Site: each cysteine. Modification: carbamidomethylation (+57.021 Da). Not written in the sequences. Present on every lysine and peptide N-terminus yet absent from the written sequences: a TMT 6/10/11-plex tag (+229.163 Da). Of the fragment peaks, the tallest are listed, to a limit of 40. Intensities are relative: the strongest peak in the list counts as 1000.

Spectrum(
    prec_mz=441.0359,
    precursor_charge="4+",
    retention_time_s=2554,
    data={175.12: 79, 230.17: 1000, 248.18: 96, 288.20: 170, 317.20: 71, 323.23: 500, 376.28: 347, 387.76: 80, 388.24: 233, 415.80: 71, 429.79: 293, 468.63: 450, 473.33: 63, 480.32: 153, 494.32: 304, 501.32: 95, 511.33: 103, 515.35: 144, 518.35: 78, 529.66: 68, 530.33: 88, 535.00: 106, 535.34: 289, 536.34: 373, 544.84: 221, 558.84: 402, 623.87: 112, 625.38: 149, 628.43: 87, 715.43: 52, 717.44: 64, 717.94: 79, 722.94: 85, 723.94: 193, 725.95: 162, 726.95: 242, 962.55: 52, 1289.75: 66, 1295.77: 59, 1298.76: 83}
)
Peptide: SALKEELRK [confident]
Molecular formula: C70[13C]12H144N17[15N]3O21
Theoretical neutral mass: 1760.1129 Da
Intensity explained: 49%
Cleavages seen: 7 of 8
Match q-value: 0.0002
Organism: Cricetulus griseus
Residues the ladder does not order: L7-R8
Labelled peaks:
whole tag	230.17
y3^2	323.23
b6^2	558.84
y1	376.28
b5^2	494.32
b4^2	429.79
b2	388.24
y2-NH3	515.35
b3	501.32
y3-NH3	628.43
y4^2	387.76
b1	317.20
a3	473.33

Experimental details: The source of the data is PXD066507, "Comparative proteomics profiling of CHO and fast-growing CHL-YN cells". Sample organism: Cricetulus griseus. Recorded for this sample: tmt channels: CHO-K1-IgG cells, CHL-YN-IgG cells, lung tissue (triplicates); fraction: 12. Protease used: trypsin. Instrument and fragmentation method: Orbitrap Fusion Lumos, HCD.